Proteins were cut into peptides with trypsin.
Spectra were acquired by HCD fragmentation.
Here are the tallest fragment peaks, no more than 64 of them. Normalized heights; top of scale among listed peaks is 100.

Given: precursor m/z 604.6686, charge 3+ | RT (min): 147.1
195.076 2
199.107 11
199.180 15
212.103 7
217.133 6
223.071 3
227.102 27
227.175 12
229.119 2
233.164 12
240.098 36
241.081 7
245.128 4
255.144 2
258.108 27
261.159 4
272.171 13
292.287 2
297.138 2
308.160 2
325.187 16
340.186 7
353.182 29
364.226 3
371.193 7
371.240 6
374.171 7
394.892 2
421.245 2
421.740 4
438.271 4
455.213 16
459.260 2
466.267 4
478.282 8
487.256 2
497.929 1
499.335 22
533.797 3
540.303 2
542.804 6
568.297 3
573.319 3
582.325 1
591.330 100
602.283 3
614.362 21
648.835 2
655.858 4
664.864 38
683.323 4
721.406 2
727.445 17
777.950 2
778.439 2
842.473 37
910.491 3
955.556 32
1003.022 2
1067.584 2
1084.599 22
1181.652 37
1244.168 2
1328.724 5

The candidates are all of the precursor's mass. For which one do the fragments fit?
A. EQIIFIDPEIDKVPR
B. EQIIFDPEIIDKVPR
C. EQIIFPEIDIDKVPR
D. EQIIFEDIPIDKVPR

Answer: C (EQIIFPEIDIDKVPR). Matched b and y fragment ions: 14 for A, 14 for B, 20 for C and 14 for D.

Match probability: 99%
Identified fragments:
| m/z | ion |
|---|---|
| 199.11 | internal-PE-28 |
| 199.18 | internal-II-28 |
| 217.13 | internal-FP-28 |
| 227.10 | internal-PE |
| 227.18 | internal-II |
| 229.12 | internal-ID |
| 233.16 | internal-IF-28 |
| 240.10 | b2-18 |
| 241.08 | b2-17 |
| 245.13 | internal-FP |
| 255.14 | y2-17 |
| 258.11 | b2 |
| 261.16 | internal-IF |
| 272.17 | y2 |
| 340.19 | internal-PEI |
| 353.18 | b3-18 |
| 364.23 | y6(2+) |
| 371.19 | b3 |
| 371.24 | y3 |
| 374.17 | internal-FPE |
| 421.74 | y7(2+) |
| 455.21 | internal-PEID |
| 466.27 | b4-18 |
| 478.28 | y8(2+) |
| 487.26 | internal-IFPE |
| 499.34 | y4 |
| 533.80 | y9-18(2+) |
| 542.80 | y9(2+) |
| 568.30 | internal-PEIDI |
| 582.33 | y10-18(2+) |
| 591.33 | y10(2+) |
| 614.36 | y5 |
| 655.86 | y11-18(2+) |
| 664.86 | y11(2+) |
| 683.32 | internal-PEIDID |
| 721.41 | y12(2+) |
| 727.45 | y6 |
| 777.95 | y13(2+) |
| 842.47 | y7 |
| 955.56 | y8 |
| 1084.60 | y9 |
| 1181.65 | y10 |
| 1328.72 | y11 |